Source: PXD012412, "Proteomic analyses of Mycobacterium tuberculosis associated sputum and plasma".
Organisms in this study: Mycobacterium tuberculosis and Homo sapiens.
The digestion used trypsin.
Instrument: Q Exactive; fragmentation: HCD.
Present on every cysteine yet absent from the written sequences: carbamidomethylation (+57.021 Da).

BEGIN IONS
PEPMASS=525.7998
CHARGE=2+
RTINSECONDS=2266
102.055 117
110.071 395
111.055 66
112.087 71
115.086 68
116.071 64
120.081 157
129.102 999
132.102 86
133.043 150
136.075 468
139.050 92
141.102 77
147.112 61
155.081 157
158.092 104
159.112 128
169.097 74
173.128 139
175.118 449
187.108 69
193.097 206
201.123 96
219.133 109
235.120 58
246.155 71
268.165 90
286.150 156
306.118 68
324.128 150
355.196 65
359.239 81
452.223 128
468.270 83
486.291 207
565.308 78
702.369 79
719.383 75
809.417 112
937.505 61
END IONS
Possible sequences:
  IKGEHPGLSI | 99%
PTMs: none
Chemical formula: C47H79N13O14
Monoisotopic mass: 1049.5869 Da
Explained intensity: 31%
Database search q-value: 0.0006
Termini: one end was not made by the enzyme
Stretches of unproven order: G3-H5, P6-G7
Assigned peaks: {"102.055": "immonium E", "110.071": "immonium H", "132.102": "y1", "201.123": "y2-H2O", "219.133": "y2", "268.165": "internal PGL", "306.118": "internal GEH-H2O", "324.128": "internal GEH", "355.196": "internal PGLS", "452.223": "internal KGEH", "486.291": "y5", "565.308": "b5", "719.383": "b7", "809.417": "y8", "937.505": "y9"}